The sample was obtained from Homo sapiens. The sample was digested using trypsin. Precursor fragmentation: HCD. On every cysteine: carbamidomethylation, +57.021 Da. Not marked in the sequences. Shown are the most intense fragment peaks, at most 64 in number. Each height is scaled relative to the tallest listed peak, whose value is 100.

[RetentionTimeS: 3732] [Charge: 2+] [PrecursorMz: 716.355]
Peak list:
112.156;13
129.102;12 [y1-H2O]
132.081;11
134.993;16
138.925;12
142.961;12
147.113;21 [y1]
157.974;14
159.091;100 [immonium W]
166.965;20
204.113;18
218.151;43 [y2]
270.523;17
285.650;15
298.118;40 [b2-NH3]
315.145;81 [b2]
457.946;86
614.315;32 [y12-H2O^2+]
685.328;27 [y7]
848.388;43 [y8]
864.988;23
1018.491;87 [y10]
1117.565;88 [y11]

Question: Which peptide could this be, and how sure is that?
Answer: WQVGIYHGSADAK
ID confidence: 0.99

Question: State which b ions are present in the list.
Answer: b2.